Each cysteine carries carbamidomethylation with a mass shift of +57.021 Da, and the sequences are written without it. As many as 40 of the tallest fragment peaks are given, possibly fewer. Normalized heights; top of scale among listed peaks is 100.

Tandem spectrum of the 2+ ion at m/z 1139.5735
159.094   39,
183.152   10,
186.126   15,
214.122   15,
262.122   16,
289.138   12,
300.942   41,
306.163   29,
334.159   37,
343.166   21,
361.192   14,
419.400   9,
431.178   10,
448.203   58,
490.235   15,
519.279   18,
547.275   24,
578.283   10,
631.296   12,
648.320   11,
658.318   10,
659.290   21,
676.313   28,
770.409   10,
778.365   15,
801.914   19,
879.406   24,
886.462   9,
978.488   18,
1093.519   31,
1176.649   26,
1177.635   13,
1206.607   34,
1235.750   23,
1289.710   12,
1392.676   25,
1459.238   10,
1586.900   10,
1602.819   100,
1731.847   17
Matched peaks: 578.28 y6, 778.37 y8, 879.41 y9, 978.49 y10, 1093.52 y11, 1206.61 y12, 1392.68 y13, 1602.82 y15, 801.91 y15++, 1731.85 y16, 334.16 b2, 448.20 b3, 547.28 b4, 676.31 b5, 886.46 b7, 186.13 y2-H2O, 431.18 b3-NH3, 658.32 b5-H2O, 659.29 b5-NH3, 306.16 a2, 519.28 a4, 648.32 a5, 214.12 NV internal, 262.12 FN internal, 343.17 NVE internal, 361.19 FNV internal, 490.24 FNVE internal, 159.09 W immonium
Possible peptides:
1) WFNVEPLWLDVTAEDTSAGK (99%)
Chemical formula: C105H152N24O33; Theoretical neutral mass: 2277.0954 Da; Precursor mass error: +16.3 ppm; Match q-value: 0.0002; Protein match: DEAD/DEAH box helicase (RAK27_08325, A0AAW9K1C6); Residues: 189-208; Order not shown by the fragments: W1-F2, P6-L7, A13-E14, D15-K20

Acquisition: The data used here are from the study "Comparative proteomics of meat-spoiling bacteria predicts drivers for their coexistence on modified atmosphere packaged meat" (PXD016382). Sample conditions: material: bacterial cells; medium: meat simulation medium; time: exponential growth phase. Digestion: trypsin. MS2 spectra: HCD, acquired on Q Exactive HF-X.